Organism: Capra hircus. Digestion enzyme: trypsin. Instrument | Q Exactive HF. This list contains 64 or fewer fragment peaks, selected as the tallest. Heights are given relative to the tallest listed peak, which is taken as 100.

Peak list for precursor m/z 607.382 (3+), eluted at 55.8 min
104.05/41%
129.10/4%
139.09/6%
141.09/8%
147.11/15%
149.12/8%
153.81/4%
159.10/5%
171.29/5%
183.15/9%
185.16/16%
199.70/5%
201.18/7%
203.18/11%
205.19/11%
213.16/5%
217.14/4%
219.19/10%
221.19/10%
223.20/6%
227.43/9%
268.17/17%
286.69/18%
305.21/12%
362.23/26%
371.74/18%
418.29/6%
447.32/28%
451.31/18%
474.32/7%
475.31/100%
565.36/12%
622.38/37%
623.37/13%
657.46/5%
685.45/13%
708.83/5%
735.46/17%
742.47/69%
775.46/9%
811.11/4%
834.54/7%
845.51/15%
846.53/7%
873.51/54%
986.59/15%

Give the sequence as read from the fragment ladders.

Neutral mass 1819.124 Da (precursor m/z 607.382, 3+).

y series, C-terminal end first, starting from the mass of water plus a proton (19.018):
y1 451.31: +432.29 = K(+304.21)
y2 565.36: +114.05 = N
y3 622.38: +57.02 = G
y4 735.46: +113.08 = L/I
y5 834.54: +99.08 = V
How far from the last y ion to MH+? 985.59 = a stretch that the mass alone does not identify

Reading the b ions from the N-terminus, with a proton (1.007) as the start:
b1 362.23: +361.22 = G with the terminal +304.21
b2 475.31: +113.08 = L/I
b4 685.45: +210.14 = a mass that would fit L/I + P
b5 742.47: +57.02 = G
b6 873.51: +131.04 = M
b7 986.59: +113.08 = L/I

Combined: [iTRAQ8plex]-GL<gap 210.14>GMLVLGNK[iTRAQ8plex]. These steps give only the mass of each gap. L stands for leucine or isoleucine, which have the same mass.

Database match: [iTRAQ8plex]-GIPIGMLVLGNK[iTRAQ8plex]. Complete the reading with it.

PI weighs 210.137, for the gap of 210.14.
The whole peptide comes to 1819.121 Da, against 1819.124 measured.

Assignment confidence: 99%
Interpreted peaks: 451.31 -> y1, 565.36 -> y2, 622.38 -> y3, 735.46 -> y4, 834.54 -> y5, 474.32 -> y6(2+), 362.23 -> b1, 475.31 -> b2, 685.45 -> b4, 742.47 -> b5, 873.51 -> b6, 986.59 -> b7, 447.32 -> a2, 185.16 -> internal LV-28, 213.16 -> internal LV, 104.05 -> immonium M, 305.21 -> intact tag